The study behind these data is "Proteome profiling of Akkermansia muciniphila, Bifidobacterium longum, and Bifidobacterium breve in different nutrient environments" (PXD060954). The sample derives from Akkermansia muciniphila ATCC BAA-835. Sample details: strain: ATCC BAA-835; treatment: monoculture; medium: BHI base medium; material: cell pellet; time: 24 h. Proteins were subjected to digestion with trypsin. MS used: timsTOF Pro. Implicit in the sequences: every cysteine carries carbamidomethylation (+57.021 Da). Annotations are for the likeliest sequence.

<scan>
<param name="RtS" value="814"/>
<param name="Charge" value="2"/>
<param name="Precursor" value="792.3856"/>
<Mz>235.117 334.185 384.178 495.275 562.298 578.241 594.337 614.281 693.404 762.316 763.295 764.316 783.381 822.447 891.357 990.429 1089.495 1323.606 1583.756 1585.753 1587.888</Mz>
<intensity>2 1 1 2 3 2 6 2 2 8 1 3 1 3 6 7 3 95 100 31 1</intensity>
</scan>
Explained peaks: 762.316 = y7 | 891.357 = y8 +E | 990.429 = y9 +V | 1089.495 = y10 +V | 1323.606 = y12 +PH | 495.275 = b4 | 594.337 = b5 +V | 693.404 = b6 +V | 822.447 = b7 +E | 783.381 = parent-H2O²⁺ | 1583.756 = parent | 235.117 = int. PH | 334.185 = int. PHV | 562.298 = int. PHVVE
Assignment: FIPHVVEPSAGCDR
Confidence: fairly confident
Other candidates: none in contention
PTMs: only the fixed ones; Chemical formula: C69H106N20O21S; Monoisotopic mass: 1582.7562 Da; Mass error: +0.3 ppm; Share of listed intensity explained: 85%; Organism: Akkermansia muciniphila; Order not shown by the fragments: F1-I2, P3-H4, P8-R14